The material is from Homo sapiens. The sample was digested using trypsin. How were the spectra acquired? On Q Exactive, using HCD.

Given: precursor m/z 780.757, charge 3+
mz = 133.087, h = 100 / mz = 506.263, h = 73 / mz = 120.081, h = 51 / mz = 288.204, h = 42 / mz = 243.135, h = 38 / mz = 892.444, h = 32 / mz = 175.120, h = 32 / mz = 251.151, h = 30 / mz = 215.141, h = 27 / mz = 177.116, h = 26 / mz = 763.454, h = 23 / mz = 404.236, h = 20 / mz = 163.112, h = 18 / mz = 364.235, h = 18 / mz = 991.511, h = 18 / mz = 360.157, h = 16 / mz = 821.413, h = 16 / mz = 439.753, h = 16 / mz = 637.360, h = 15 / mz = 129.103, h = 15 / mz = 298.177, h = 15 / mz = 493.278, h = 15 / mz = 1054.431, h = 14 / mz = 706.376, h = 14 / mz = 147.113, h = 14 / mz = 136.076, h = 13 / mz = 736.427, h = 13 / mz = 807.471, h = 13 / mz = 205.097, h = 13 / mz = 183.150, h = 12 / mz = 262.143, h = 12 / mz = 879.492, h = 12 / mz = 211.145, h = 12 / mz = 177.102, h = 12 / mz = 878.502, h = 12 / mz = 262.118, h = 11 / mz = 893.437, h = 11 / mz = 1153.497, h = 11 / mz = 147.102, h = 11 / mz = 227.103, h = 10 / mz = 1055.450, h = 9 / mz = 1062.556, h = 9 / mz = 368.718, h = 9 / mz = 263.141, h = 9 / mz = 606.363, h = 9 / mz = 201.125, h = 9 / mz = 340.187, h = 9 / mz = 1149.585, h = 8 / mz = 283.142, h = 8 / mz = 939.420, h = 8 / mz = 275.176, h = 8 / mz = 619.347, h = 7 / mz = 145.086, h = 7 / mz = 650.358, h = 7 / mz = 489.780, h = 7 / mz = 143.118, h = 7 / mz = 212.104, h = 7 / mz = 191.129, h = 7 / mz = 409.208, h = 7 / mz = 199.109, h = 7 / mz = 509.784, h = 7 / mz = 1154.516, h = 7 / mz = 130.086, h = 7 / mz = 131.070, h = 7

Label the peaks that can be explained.
| m/z | ion |
|---|---|
| 147.113 | y1 |
| 262.143 | y2 |
| 409.208 | y3 |
| 506.263 | y4 |
| 619.347 | y5 |
| 706.376 | y6 |
| 821.413 | y7 |
| 892.444 | y8 |
| 991.511 | y9 |
| 1062.556 | y10 |
| 1149.585 | y11 |
| 243.135 | b2 |
| 340.187 | b3 |
| 637.360 | b6 |
| 879.492 | b8 |
| 129.103 | y1-H2O |
| 130.086 | y1-NH3 |
| 215.141 | a2 |
| 298.177 | int(PLS) |
| 360.157 | int(PFD) |
| 120.081 | imm F |

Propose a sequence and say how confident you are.
IEPLSPELVAAASAVADSLPFDK
Reliability: 0.99

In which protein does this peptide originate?
Small ribosomal subunit protein mS31 (MRPS31, Q92665), residues 148 to 170.

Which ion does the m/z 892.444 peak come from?
m/z 892.444 = y8; the last 8 residues (ADSLPFDK), charge 1+.

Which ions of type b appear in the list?
b2, b3, b6 and b8.

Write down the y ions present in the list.
y1, y2, y3, y4, y5, y6, y7, y8, y9, y10 and y11.